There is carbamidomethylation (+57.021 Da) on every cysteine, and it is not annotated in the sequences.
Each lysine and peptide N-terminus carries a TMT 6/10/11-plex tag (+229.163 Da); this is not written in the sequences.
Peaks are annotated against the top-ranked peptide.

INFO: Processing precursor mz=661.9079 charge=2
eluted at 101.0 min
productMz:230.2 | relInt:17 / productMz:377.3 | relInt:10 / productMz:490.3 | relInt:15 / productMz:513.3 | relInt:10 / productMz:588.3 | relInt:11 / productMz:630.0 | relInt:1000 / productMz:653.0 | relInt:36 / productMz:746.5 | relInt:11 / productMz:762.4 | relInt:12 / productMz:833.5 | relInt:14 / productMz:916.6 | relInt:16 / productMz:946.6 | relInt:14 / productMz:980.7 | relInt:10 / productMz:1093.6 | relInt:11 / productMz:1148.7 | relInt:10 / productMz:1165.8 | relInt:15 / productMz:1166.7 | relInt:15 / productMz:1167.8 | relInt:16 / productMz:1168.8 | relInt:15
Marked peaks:
  653.0 parent-H2O++
Best match: IGLM[+15.9949]SLSK (confidence 0.65); alternatively M[+15.9949]LSSILGK (confidence 0.10)
Observed mass: 1321.801 Da

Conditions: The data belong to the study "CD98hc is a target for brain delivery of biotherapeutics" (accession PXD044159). organism=Homo sapiens. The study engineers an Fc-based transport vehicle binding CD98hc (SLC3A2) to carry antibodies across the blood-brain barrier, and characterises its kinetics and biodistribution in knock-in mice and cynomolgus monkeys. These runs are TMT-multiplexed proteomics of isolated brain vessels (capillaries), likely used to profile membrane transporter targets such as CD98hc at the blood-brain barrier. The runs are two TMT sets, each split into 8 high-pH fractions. The sample was digested using trypsin. Spectra were acquired by CID fragmentation; the instrument was Orbitrap Fusion. Fragment masses are of low resolution, good to about 0.5 m/z.